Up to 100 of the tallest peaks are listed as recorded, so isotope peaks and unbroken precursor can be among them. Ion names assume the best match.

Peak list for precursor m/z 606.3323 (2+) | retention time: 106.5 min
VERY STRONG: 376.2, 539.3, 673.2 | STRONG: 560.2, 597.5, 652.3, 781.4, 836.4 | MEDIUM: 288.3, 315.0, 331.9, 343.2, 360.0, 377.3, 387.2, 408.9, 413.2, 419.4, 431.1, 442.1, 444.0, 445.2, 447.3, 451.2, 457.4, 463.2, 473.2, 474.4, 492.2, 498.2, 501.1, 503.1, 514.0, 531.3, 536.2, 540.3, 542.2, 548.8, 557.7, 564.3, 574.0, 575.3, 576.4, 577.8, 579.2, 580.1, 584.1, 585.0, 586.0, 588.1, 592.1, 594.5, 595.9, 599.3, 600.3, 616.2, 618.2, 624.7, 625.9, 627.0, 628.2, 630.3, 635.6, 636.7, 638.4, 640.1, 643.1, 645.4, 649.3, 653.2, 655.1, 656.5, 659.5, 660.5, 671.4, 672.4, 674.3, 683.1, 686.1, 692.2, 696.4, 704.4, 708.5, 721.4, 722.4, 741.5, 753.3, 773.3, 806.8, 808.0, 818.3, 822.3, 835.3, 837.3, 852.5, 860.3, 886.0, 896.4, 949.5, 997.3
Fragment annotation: y1 376.2 | y2 539.3 | y3 652.3 | y4 781.4 | y5 852.5 | y6++ 492.2 | b3 360.0 | b4 431.1 | b5 560.2 | b6 673.2 | b7 836.4 | b4-H2O 413.2 | b5-H2O 542.2 | prec-H2O++ 597.5 | y1 13C 377.3 | y2 13C 540.3 | y3 13C 653.2 | b6 13C 674.3 | b7 13C 837.3
Top hit: DIMAEIYK(tmt)
Probability: 0.99
Elemental formula: C52[13C]4H91N10[15N]O16S | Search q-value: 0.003 | Source protein: Cathepsin B (CTSB, P07858) | Position in protein: 238-245

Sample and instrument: The sample is from Homo sapiens. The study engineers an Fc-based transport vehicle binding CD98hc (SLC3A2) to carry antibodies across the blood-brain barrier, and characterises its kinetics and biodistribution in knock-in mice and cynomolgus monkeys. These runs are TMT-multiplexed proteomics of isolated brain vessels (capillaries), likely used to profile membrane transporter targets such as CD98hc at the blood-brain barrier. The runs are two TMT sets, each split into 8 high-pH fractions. The protease here was trypsin. How were the spectra acquired? On Orbitrap Fusion, using CID. MS2 resolution: low (0.5 m/z tolerance).